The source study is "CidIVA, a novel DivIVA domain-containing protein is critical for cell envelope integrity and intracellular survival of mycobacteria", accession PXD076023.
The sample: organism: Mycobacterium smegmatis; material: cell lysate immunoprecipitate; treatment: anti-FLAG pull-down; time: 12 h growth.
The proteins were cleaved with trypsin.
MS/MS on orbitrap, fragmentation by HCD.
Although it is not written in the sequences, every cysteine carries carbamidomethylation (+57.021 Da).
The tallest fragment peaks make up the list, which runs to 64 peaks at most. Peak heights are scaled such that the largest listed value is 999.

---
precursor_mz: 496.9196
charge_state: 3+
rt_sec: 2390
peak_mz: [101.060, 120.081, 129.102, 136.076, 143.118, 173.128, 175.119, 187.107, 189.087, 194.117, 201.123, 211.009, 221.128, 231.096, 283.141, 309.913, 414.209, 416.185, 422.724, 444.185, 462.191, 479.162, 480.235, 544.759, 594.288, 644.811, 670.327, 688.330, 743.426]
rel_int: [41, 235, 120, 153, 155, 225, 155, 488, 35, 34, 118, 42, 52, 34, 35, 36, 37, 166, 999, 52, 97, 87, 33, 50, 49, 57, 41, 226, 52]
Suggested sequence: ISTVEDPEWTRR
P(correct): 0.99
Mods: none; Theoretical neutral mass: 1487.7369 Da; Precursor mass error: +0.1 ppm; Explained intensity: 52%; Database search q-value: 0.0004; Neutral mass: 1487.737 Da
Peak labels: 173.13 -> a2, 175.12 -> y1, 189.09 -> internal-ST, 201.12 -> b2, 414.21 -> y6-NH3²⁺, 422.72 -> y6²⁺, 480.24 -> y7²⁺, 544.76 -> y8²⁺, 594.29 -> y9²⁺, 644.81 -> y10²⁺, 670.33 -> internal-PEWTR, 688.33 -> y11²⁺